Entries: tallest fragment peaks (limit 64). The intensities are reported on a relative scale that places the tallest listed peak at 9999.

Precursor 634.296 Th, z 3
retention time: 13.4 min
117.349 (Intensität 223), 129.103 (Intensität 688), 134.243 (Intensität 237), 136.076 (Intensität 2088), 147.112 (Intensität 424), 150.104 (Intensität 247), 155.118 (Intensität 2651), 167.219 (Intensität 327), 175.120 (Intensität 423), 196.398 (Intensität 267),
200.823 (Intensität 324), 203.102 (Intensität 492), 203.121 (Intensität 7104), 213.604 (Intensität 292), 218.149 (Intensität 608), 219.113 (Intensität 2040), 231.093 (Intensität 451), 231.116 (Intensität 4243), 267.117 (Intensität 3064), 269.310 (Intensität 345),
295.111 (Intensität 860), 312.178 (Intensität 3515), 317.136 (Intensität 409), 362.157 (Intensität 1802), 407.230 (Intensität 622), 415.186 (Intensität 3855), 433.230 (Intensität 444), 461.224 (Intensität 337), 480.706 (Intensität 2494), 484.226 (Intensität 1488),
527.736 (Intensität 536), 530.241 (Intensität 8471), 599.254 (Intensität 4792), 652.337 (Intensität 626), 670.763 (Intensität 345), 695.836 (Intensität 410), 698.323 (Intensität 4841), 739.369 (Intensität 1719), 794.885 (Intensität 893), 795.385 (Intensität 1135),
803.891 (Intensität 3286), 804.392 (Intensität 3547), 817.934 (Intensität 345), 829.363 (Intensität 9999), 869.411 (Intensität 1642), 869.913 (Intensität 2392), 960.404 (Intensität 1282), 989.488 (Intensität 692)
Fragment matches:
147.112 → y(1)
218.149 → y(2)
989.488 → y(8)
652.337 → y(10)++
739.369 → y(12)++
803.891 → y(13)++
869.411 → y(14)++
295.111 → b(2)
129.103 → y(1)-H2O
794.885 → y(13)-H2O++
795.385 → y(13)-NH3++
267.117 → a(2)
136.076 → Imm-Y
804.392 → y(13)++ isotope
869.913 → y(14)++ isotope
Call: YMESSWKEQQKEEAK
Confidence in the match: secure
Also possible: none close
PTMs: none
Elemental formula: C82H125N21O29S
Explained intensity: 26%
Bonds covered: 7 of 14
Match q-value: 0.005
Measured neutral mass: 1899.866 Da
Order not fixed by the main ion series: W6-K7, E8-E13

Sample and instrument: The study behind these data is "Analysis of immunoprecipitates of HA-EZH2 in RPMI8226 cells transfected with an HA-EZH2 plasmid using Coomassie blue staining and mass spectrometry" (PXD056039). Taxonomy: Homo sapiens. Conditions of this sample: strain: RPMI8226; material: myeloma cell line immunoprecipitate; genotype: transfected with HA-EZH2 plasmid; treatment: anti-HA immunoprecipitation (bait HA-EZH2); extract: anti-HA immunoprecipitate, SDS-PAGE gel band, trypsin digest. The protease used was trypsin. Measured on LTQ Orbitrap (HCD).